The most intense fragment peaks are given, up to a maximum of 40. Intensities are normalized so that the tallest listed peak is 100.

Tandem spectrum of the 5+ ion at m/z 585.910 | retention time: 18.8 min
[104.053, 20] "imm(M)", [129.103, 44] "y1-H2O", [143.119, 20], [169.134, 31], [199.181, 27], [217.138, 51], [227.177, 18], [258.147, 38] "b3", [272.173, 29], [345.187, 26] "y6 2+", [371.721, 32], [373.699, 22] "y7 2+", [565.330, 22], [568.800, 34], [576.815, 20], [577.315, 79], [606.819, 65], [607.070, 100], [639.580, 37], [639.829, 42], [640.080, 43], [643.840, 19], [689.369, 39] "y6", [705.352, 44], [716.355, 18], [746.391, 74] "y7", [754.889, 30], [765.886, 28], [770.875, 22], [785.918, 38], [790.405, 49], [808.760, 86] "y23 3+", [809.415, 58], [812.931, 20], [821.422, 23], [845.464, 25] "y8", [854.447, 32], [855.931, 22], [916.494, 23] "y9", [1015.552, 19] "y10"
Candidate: SGIIMPDTAKEKPQEGEVVAVGPGKMEK (90%)
Explained intensity: 28%; Backbone bonds with an ion: 7 of 27; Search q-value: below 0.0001; Protein's organism: Acididesulfobacillus acetoxydans; Neutral mass: 2924.514 Da; Order not fixed by the main ion series: S1-I3, I4-M5, P6-V18, P23-K28

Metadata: Species of origin: Acididesulfobacillus acetoxydans. Sample conditions: strain: DSM 29876; material: cells; medium: anoxic basal medium with glycerol and yeast extract; time: mid-exponential phase; treatment: sulfate as electron acceptor (20 mM sulfate). Digest: trypsin. The instrument in this experiment was Orbitrap Exploris 480; ions were fragmented by HCD.